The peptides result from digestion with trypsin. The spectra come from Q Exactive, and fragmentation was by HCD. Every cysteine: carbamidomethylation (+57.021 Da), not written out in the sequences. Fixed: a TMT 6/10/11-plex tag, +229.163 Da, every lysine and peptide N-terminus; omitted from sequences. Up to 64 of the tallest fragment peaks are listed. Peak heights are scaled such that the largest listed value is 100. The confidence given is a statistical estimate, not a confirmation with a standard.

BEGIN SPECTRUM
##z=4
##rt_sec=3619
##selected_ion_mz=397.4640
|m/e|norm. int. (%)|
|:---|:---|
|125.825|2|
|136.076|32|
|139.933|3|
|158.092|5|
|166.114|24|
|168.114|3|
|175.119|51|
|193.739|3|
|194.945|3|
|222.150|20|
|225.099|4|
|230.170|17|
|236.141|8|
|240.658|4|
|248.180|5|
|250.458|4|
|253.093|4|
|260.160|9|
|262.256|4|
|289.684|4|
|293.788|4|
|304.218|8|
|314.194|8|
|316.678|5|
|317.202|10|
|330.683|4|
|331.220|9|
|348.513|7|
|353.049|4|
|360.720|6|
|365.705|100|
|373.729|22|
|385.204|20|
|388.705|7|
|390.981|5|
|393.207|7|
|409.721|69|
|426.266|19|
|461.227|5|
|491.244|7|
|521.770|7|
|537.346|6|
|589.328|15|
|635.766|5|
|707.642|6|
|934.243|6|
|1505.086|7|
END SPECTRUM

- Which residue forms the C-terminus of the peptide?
  R = arginine.

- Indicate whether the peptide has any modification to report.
  No.

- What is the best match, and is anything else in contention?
  GRYPDHSVDRR
Chance of being right: 0.99
Lower-ranked matches: -

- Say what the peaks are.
  136.076 [immonium Y]; 158.092 [y1-NH3]; 166.114 [y2^2]; 175.119 [y1]; 222.150 [b2^2]; 225.099 [int HS]; 230.170 [cleaved tag]; 253.093 [int DH]; 314.194 [y2-NH3]; 316.678 [y5^2]; 331.220 [y2]; 385.204 [y6^2]; 393.207 [parent-NH3^4]; 409.721 [b5^2]; 426.266 [b2-NH3]; 491.244 [y8^2]; 521.770 [b7^2]; 589.328 [b3-NH3]

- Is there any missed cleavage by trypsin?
  Number missed: 2, directly after R2 and R10.

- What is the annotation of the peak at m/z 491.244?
  m/z 491.244: y8^2, the last 8 residues (PDHSVDRR), charge 2+.

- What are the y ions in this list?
  y1, y2, y5, y6 and y8.

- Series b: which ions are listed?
  b2, b5 and b7.